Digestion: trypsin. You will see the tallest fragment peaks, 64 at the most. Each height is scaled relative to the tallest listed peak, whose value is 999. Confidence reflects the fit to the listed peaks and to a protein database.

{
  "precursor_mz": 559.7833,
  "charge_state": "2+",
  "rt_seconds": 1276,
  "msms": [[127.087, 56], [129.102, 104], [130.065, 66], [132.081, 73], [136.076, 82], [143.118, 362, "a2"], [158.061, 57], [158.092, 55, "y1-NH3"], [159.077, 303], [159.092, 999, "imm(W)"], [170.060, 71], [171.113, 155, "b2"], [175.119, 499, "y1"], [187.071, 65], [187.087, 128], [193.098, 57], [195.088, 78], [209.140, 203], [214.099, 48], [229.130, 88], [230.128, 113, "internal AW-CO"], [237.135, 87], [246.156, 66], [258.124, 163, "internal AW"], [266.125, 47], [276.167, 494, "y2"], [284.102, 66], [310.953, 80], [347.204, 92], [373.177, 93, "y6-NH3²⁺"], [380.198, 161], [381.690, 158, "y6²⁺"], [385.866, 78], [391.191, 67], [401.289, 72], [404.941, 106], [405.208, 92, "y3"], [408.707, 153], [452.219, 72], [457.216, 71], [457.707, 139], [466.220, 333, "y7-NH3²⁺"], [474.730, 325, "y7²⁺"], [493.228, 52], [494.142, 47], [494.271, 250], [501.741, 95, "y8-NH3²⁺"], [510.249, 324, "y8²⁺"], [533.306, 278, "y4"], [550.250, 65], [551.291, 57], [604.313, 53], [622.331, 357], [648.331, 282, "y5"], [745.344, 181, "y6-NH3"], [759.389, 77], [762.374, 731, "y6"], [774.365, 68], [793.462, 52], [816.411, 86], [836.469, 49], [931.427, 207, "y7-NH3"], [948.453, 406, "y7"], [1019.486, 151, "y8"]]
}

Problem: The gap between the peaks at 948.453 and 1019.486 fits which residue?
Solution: Subtraction gives 71.033, which matches the residue mass of alanine (A) (71.037).

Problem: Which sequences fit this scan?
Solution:
* VAWNDKETR - almost certain

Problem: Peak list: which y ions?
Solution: y1, y2, y3, y4, y5, y6, y7 and y8.